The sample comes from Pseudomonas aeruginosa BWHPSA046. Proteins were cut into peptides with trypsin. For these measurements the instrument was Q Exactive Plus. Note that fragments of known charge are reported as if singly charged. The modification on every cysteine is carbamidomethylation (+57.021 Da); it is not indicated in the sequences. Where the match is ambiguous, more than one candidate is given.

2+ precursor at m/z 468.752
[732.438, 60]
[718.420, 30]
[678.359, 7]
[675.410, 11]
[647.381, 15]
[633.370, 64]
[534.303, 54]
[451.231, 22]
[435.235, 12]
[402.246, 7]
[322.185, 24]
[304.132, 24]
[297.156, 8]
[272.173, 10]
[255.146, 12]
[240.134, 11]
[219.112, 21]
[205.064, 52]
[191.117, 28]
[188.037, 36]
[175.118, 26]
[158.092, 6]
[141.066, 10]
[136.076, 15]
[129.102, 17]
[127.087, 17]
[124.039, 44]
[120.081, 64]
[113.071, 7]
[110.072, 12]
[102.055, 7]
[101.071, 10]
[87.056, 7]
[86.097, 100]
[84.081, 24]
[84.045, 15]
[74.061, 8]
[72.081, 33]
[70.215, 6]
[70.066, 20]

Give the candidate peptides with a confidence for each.
GM(ox)VVVYPR
Estimated confidence: 99%
Alternatives: -

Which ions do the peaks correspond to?
70.066 [P immonium] | 72.081 [V immonium] | 136.076 [Y immonium] | 141.066 [b2-64] | 158.092 [y1-17] | 175.118 [y1] | 205.064 [b2] | 240.134 [b3-64] | 255.146 [y2-17] | 272.173 [y2] | 304.132 [b3] | 435.235 [y3] | 534.303 [y4] | 633.370 [y5] | 732.438 [y6]

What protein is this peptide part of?
Alpha/beta hydrolase (CAZ10_03630, A0A1Y0GR49), residues 104 to 111; it is shared, with other genes numbering 1.

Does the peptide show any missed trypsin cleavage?
No, none.